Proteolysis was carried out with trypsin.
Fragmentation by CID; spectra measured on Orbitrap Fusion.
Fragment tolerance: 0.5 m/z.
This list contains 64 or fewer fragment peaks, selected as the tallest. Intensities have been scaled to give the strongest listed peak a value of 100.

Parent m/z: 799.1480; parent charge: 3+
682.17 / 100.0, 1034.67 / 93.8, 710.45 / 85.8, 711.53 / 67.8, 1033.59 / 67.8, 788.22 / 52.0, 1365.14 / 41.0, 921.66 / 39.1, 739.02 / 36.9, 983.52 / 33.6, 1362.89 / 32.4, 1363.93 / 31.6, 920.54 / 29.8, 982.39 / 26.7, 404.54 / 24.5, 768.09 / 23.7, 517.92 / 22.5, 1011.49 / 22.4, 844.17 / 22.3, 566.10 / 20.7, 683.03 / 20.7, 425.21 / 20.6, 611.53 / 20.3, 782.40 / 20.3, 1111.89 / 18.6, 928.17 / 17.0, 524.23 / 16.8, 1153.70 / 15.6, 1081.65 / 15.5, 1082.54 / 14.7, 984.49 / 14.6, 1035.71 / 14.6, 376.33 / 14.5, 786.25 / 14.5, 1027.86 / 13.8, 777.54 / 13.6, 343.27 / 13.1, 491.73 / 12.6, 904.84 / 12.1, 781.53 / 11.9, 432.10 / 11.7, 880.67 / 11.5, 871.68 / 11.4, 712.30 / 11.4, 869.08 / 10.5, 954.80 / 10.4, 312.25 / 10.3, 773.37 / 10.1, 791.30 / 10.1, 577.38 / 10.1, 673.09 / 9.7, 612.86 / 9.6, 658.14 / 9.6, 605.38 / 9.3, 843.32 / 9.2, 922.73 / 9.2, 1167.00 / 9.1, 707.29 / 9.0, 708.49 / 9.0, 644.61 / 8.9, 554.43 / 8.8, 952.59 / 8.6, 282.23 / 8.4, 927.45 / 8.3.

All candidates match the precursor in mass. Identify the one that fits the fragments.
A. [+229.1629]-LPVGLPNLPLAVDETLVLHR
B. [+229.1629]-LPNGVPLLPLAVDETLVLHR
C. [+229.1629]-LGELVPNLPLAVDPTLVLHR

[+229.1629]-LPNGVPLLPLAVDETLVLHR, option B.

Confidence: 99%
Peak identities: 312.25 is y2; 425.21 is y3; 524.23 is y4; 982.39 is y8; 491.73 is y8^2; 1081.65 is y9; 1362.89 is y12; 682.17 is y12^2; 921.66 is y17^2; 343.27 is b1; 554.43 is b3; 710.45 is b5; 920.54 is b7; 1033.59 is b8; 658.14 is b11^2; 1363.93 is y12+i